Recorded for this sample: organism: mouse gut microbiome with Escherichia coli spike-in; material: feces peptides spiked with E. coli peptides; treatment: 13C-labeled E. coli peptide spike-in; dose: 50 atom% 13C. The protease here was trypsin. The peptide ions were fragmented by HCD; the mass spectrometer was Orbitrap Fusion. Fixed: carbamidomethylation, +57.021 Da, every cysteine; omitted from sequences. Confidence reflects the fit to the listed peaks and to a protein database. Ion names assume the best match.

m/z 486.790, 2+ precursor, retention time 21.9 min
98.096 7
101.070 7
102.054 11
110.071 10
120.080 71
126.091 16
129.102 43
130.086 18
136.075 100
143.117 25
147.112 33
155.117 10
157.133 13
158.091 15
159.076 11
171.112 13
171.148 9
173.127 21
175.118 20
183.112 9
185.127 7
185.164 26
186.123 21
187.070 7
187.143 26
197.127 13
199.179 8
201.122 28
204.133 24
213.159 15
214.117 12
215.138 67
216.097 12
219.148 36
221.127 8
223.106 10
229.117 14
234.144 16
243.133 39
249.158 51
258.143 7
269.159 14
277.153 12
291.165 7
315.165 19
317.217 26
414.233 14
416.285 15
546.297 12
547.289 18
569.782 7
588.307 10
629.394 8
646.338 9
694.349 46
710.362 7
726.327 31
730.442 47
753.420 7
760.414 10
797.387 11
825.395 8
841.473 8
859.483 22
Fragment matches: 147.112 -> y1 +K; 204.133 -> y2 +G; 317.217 -> y3 +I; 416.285 -> y4 +V; 629.394 -> y6 +NV; 730.442 -> y7 +T; 859.483 -> y8 +E; 243.133 -> b2 +IE; 129.102 -> y1-H2O; 130.086 -> y1-NH3; 186.123 -> y2-H2O; 841.473 -> y8-H2O; 215.138 -> a2; 315.165 -> internal-TNV; 414.233 -> internal-TNVV; 102.054 -> immonium E
Peptide: IETNVVIGK
Estimated confidence: 99%
Modified residues: none
Chemical formula: C43H77N11O14
Calculated monoisotopic mass: 971.5651 Da
Explained intensity: 32%
Cleavages seen: 7 of 8
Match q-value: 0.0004
Measured neutral mass: 971.565 Da
Residues whose order the peaks leave open: N4-V5